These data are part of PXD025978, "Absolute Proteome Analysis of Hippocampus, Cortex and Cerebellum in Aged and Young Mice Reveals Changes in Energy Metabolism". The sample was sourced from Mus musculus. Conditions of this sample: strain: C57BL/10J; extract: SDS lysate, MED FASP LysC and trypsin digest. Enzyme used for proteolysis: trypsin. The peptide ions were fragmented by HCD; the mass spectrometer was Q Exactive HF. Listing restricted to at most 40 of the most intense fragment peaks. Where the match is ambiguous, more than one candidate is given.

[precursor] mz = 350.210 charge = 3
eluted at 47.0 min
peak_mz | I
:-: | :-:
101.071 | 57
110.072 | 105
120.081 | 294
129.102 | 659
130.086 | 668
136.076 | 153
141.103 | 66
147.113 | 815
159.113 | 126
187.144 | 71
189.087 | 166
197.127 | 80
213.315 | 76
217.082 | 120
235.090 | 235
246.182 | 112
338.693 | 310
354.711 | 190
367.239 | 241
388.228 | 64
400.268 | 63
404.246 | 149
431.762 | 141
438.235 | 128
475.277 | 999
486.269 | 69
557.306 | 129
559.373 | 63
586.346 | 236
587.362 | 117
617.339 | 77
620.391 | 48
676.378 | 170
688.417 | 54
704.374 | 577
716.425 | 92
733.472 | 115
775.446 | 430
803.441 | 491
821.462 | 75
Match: VSELRAFVK
Match confidence: confident
Mods: none | Share of listed intensity explained: 63% | Backbone bonds with an ion: 7 of 8 | From protein: Hsc70-interacting protein (St13, Q99L47) | Residues: 6-14 | Organism: Mus musculus | Observed mass: 1047.608 Da
Annotated peaks: 147.113 -> y1+; 246.182 -> y2+; 197.127 -> y3++; 620.391 -> y5+; 733.472 -> y6+; 367.239 -> y6++; 431.762 -> y7++; 475.277 -> y8++; 803.441 -> b7+; 129.102 -> y1-H2O+; 130.086 -> y1-NH3+; 159.113 -> a2+; 775.446 -> a7+; 189.087 -> int. SE-CO; 217.082 -> int. SE; 486.269 -> int. SELR; 120.081 -> immonium F